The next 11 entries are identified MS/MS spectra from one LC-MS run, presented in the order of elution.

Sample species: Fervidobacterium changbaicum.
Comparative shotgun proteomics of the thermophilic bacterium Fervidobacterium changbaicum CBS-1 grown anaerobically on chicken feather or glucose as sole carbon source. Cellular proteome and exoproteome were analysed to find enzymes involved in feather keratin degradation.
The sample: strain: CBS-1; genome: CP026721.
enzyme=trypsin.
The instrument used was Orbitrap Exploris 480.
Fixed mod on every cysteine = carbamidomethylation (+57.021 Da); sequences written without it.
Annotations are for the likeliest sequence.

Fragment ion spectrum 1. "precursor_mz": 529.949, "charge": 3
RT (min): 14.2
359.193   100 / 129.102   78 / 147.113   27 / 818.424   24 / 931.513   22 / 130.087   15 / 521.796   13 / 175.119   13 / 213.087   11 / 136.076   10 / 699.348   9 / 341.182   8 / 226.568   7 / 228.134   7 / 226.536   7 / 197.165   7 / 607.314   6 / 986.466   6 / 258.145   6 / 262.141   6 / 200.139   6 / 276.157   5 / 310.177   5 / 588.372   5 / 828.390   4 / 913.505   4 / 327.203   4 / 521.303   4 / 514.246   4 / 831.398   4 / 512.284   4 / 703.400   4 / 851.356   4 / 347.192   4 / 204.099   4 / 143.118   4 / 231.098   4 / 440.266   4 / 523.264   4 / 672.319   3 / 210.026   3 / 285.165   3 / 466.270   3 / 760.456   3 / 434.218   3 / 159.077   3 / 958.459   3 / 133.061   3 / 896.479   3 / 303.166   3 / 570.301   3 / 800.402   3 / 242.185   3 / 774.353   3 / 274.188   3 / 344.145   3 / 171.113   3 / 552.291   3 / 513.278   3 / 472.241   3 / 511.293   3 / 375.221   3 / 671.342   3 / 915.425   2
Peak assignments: {"y1-H2O": 129.102, "y1": 147.113, "y1-NH3": 130.087, "b7": 699.348, "b12^2+": 607.314, "b10": 986.466, "y2-H2O": 258.145, "y2": 276.157, "b8": 828.390, "b3": 285.165, "y7": 760.456, "a10": 958.459, "b6": 570.301, "b6-H2O": 552.291, "y3": 375.221, "b9": 915.425}
Proposed peptide: AGRPSTEESAKVVEK
Reliability: secure
Intensity explained: 33%
From protein: Probable 2,3-bisphosphoglycerate-independent phosphoglycerate mutase (apgM, A0ABX5QQ66)

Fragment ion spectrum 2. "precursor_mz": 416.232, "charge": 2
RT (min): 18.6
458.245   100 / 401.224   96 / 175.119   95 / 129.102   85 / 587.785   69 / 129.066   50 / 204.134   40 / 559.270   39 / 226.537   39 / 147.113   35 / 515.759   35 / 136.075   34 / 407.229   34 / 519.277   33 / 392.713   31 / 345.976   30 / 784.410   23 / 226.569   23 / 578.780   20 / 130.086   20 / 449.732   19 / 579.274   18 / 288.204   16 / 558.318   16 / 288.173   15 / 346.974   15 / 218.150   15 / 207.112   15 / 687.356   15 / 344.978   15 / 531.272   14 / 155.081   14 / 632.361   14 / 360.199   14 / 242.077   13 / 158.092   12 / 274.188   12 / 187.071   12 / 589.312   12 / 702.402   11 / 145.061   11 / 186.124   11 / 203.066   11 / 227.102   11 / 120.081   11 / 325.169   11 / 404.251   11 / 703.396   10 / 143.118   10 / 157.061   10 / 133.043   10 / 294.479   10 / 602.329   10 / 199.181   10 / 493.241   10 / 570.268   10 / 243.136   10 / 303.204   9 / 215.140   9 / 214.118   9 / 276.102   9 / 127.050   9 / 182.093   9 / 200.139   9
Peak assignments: {"y1-H2O": 129.102, "y2": 204.134, "y1": 147.113, "precursor-H2O^2+": 407.229, "y5": 519.277, "y1-NH3": 130.086, "y6": 632.361, "y2-H2O": 186.124, "y4": 404.251, "y7": 703.396, "y3": 303.204, "b2-H2O": 182.093}
Proposed peptide: QAIDTVGK
Reliability: probable
Intensity explained: 21%
From protein: Peptide ABC transporter ATP-binding protein (CBS1_10015, A0ABX5QU85)

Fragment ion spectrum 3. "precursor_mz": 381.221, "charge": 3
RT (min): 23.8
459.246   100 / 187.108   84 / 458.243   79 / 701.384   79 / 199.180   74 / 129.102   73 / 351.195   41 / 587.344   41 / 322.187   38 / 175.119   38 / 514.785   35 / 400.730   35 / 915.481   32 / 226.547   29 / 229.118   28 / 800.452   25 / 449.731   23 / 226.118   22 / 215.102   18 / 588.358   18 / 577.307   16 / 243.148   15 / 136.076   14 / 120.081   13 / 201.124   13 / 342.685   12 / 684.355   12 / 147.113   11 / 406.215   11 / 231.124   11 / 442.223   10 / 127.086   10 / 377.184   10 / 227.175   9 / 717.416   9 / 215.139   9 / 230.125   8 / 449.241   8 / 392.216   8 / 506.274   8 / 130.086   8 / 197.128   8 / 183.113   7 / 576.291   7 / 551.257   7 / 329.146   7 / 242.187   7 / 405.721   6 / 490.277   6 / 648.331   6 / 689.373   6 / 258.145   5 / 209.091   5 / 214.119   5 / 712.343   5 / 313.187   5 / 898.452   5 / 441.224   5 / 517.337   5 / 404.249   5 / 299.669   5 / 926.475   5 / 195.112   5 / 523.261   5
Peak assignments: {"y3": 459.246, "int. DV-CO": 187.108, "y7^2+": 458.243, "y5": 701.384, "a2": 199.180, "y5^2+": 351.195, "y4": 587.344, "y2": 322.187, "y1": 175.119, "y8^2+": 514.785, "y6^2+": 400.730, "y7": 915.481, "int. ID": 229.118, "y6": 800.452, "y7-NH3^2+": 449.731, "int. DV": 215.102, "imm F": 120.081, "int. ID-CO": 201.124, "y5-NH3^2+": 342.685, "y5-NH3": 684.355, "y3-NH3": 442.223, "b2": 227.175, "y3^2+": 230.125, "y7-H2O^2+": 449.241, "y6-NH3^2+": 392.216, "y8-NH3^2+": 506.274, "int. DVN": 329.146, "int. VN": 214.119, "y7-NH3": 898.452}
Proposed peptide: IIDVNKHFR
Reliability: secure
Intensity explained: 70%
From protein: Elongation factor P (efp, A0ABX5QPV5)

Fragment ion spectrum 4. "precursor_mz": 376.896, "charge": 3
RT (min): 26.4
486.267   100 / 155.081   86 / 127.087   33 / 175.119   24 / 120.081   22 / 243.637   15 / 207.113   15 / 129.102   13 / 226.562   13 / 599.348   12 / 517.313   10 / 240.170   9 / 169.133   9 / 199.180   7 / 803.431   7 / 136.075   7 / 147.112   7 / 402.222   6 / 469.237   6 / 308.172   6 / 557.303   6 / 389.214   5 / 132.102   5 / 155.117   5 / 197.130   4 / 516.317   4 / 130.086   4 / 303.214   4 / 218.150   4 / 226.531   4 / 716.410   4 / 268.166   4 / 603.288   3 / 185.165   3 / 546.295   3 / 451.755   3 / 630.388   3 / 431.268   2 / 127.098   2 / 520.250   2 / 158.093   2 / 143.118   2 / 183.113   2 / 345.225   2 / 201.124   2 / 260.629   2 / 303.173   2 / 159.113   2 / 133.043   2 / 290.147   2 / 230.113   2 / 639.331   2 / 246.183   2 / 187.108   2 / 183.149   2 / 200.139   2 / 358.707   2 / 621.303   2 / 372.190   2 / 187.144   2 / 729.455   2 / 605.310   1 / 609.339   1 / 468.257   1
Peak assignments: {"y1": 175.119, "a2": 199.180, "y7": 803.431, "y7^2+": 402.222, "y6": 716.410, "y4": 546.295, "y8^2+": 451.755, "y3": 431.268, "y1-NH3": 158.093, "y2": 303.173, "y6^2+": 358.707}
Proposed peptide: IIVSGIDKQR
Reliability: probable
Intensity explained: 12%
From protein: Large ribosomal subunit protein uL6 (rplF, A0ABX5QRQ6)

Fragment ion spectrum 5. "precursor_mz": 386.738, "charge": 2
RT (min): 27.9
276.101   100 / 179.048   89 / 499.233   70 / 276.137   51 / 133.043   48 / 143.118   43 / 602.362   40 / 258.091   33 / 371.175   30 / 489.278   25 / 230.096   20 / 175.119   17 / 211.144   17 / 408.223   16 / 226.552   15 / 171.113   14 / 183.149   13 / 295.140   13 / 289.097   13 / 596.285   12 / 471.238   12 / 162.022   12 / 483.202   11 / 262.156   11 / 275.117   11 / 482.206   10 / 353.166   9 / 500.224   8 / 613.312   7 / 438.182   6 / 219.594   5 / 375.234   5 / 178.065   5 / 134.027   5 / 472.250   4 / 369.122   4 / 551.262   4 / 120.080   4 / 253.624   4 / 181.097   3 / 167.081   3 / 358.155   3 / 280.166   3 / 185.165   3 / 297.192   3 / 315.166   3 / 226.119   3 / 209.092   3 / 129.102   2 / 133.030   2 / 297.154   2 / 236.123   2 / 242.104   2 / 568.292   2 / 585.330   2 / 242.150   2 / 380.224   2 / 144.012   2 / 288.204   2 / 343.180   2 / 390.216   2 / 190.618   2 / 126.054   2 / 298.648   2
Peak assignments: {"a2": 143.118, "y5": 602.362, "y4": 489.278, "y1": 175.119, "b2": 171.113, "y3": 375.234, "y4-NH3": 472.250, "y5-NH3": 585.330, "b4-H2O": 380.224, "y2": 288.204}
Proposed peptide: AVINSIR
Reliability: probable
Intensity explained: 18%
From protein: Large ribosomal subunit protein uL22 (rplV, A0ABX5QRW4)

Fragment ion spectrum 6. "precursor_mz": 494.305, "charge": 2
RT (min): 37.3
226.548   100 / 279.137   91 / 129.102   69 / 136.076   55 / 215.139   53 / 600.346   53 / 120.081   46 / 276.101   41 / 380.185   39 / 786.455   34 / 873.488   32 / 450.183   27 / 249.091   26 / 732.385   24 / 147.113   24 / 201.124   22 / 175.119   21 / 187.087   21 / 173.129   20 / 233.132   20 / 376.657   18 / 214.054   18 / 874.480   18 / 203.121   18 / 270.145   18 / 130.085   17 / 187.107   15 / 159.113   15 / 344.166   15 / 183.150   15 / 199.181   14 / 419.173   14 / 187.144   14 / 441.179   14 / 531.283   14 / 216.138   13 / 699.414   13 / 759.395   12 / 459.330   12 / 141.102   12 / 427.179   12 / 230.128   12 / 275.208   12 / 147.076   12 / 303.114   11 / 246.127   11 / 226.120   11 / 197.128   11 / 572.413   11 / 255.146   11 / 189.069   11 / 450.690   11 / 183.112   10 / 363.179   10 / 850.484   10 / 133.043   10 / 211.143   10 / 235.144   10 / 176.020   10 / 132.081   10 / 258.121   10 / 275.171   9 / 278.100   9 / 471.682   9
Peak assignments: {"y1-H2O": 129.102, "y1": 147.113, "y1-NH3": 130.085, "y4": 459.330, "y2": 275.208, "b3": 303.114, "y5": 572.413, "b2": 189.069}
Proposed peptide: MGNLIALKK
Reliability: probable
Intensity explained: 12%
From protein: M42 family peptidase (CBS1_04250, A0ABX5QRI4)

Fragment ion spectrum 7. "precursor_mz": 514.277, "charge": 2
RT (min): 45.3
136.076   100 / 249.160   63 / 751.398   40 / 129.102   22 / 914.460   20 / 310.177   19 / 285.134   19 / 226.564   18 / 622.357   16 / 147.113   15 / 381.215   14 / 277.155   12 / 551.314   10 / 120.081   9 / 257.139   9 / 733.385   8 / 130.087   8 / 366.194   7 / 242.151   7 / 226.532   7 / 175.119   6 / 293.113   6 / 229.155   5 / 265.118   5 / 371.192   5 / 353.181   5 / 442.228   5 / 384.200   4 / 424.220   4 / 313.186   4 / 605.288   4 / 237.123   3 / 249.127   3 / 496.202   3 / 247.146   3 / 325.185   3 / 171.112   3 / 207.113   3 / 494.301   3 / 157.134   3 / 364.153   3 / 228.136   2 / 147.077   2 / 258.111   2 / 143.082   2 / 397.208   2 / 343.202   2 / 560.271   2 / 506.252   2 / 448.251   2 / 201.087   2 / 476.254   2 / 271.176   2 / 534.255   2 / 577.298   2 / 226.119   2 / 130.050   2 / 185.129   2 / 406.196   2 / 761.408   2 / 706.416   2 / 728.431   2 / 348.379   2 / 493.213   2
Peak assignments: {"imm Y": 136.076, "a2": 249.160, "y7": 751.398, "y1-H2O": 129.102, "y8": 914.460, "y2": 310.177, "y6": 622.357, "y1": 147.113, "y3": 381.215, "b2": 277.155, "y5": 551.314, "y7-H2O": 733.385, "y1-NH3": 130.087, "int. AGL": 242.151, "int. YE": 293.113, "int. YE-CO": 265.118, "int. EAGL": 371.192, "int. AGLA": 313.186, "int. GL": 171.112, "y4": 494.301, "int. LA-CO": 157.134, "int. YEA": 364.153, "int. EA": 201.087, "b5": 534.255, "int. LA": 185.129, "b3": 406.196}
Proposed peptide: LYEAGLAYK
Reliability: secure
Intensity explained: 71%
From protein: Leucine--tRNA ligase (leuS, A0ABX5QTT4)

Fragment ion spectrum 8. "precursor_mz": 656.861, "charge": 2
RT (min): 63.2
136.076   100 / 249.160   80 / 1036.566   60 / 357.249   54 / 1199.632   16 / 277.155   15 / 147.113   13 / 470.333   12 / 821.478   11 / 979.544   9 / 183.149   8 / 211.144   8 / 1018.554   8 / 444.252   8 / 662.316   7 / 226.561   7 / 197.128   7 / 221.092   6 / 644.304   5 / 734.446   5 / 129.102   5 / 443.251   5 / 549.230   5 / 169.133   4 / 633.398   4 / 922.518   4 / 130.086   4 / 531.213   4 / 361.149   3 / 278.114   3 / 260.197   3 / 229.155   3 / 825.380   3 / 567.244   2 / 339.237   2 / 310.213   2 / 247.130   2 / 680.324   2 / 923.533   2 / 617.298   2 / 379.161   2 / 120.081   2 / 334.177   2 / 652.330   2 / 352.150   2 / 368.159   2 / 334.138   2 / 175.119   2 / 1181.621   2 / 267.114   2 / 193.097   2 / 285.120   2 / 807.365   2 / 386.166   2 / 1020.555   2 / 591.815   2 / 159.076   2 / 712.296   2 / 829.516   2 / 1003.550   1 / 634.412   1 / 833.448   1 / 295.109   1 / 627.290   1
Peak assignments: {"imm Y": 136.076, "a2": 249.160, "y10": 1036.566, "y3": 357.249, "y11": 1199.632, "b2": 277.155, "y1": 147.113, "y4": 470.333, "y7": 821.478, "y9": 979.544, "int. LP-CO": 183.149, "int. LP": 211.144, "y10-H2O": 1018.554, "b7-H2O": 662.316, "int. YG": 221.092, "y6": 734.446, "y1-H2O": 129.102, "y5": 633.398, "y8": 922.518, "y1-NH3": 130.086, "int. YGG": 278.114, "y2": 260.197, "b8-H2O": 825.380, "y3-H2O": 339.237, "b7": 680.324, "int. YGGT": 379.161, "b3": 334.177, "a7": 652.330, "int. STY": 352.150, "int. STY-H2O": 334.138, "y11-H2O": 1181.621, "int. YG-CO": 193.097, "int. GT": 159.076}
Proposed peptide: IYGGTSTYLPIK
Reliability: secure
Intensity explained: 84%
From protein: Protein translocase subunit SecY (secY, A0ABX5QRV1)

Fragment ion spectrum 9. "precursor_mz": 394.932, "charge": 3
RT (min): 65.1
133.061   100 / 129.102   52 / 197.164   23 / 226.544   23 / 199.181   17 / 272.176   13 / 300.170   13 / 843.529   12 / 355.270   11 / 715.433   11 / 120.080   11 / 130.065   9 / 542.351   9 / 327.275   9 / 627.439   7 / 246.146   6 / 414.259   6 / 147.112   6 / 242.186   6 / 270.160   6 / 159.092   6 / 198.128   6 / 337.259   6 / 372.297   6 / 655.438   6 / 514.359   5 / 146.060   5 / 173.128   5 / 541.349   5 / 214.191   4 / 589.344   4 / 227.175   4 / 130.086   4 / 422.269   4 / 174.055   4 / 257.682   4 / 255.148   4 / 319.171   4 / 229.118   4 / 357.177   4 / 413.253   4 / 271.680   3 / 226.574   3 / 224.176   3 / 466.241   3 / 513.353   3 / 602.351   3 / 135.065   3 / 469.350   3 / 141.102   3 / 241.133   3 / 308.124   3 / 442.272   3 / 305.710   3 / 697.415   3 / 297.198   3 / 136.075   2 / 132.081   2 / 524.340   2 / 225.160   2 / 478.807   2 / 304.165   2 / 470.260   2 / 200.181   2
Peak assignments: {"y1-H2O": 129.102, "a2": 199.181, "y7": 843.529, "y6": 715.433, "y1": 147.112, "b2": 227.175, "y1-NH3": 130.086, "y7^2+": 422.269, "y5": 602.351, "y8^2+": 478.807}
Proposed peptide: IIIKIENLVK
Reliability: probable
Intensity explained: 23%
From protein: Amino acid ABC transporter ATP-binding protein (CBS1_03545, A0ABX5QR23)

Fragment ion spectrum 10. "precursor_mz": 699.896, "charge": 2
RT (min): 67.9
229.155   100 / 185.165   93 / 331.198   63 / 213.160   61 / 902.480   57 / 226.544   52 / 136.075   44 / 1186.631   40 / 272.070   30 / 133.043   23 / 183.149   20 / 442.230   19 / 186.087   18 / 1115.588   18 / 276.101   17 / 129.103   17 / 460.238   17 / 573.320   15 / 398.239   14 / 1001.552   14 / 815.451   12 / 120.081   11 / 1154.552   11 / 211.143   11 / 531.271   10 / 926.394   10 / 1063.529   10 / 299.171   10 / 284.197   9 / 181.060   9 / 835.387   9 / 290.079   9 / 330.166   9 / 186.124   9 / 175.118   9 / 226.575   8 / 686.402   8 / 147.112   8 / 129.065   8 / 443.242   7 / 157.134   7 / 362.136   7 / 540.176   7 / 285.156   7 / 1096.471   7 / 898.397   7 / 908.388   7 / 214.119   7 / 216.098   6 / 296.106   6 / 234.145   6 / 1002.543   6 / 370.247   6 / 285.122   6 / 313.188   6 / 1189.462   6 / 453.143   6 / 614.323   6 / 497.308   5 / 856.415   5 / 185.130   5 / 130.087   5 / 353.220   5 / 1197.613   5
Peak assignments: {"a2": 185.165, "y3": 331.198, "b2": 213.160, "y8": 902.480, "y11": 1186.631, "y4-H2O": 442.230, "int. AN": 186.087, "y10": 1115.588, "y1-H2O": 129.103, "y4": 460.238, "y5": 573.320, "b4": 398.239, "y9": 1001.552, "y7": 815.451, "int. LAN": 299.171, "b3": 284.197, "int. SEI": 330.166, "int. NV-CO": 186.124, "y6": 686.402, "y1": 147.112, "int. LA-CO": 157.134, "int. ANV": 285.156, "int. NV": 214.119, "y2": 234.145, "a4": 370.247, "y3-H2O": 313.188, "b5": 497.308, "int. LA": 185.130, "y1-NH3": 130.087}
Proposed peptide: VLANVSEIIEPSK
Reliability: secure
Intensity explained: 53%
From protein: MBL fold metallo-hydrolase (CBS1_00610, A0ABX5QPN6)

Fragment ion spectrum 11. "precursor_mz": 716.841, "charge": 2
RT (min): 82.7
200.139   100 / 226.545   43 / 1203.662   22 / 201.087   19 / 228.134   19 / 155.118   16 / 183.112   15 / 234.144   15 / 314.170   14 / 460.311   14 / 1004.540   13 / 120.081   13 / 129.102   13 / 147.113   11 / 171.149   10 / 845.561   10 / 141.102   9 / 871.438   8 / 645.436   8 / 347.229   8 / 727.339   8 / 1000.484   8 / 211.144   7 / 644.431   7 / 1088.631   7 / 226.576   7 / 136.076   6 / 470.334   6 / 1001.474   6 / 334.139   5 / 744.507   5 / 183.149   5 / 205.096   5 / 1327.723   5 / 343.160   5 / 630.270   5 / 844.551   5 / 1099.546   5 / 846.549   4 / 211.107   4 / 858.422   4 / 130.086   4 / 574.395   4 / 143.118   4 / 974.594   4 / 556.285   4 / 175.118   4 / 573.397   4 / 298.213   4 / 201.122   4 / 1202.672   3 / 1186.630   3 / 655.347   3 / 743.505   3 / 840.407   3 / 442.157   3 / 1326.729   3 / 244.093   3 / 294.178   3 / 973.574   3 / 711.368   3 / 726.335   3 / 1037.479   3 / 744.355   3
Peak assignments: {"imm F": 120.081, "y7": 871.438, "y8": 1000.484, "b3": 334.139, "b2": 205.096, "y9": 1099.546, "y4": 556.285, "y1": 175.118, "y5": 655.347}
Proposed peptide: FGEVESEVFSFR
Reliability: probable
Intensity explained: 10%
From protein: Fibronectin type-III domain-containing protein (CBS1_06750, A0ABX5QSF4)
Probable second peptide in the scan: NIDNETVAILLSK, charge 2, m/z 715.40; its peaks: y1 147.113, b2 228.134, y2 234.144, b3 343.160, y3 347.229, y4 460.311, y5 573.397, y6 644.431, y7 743.505, y8 844.551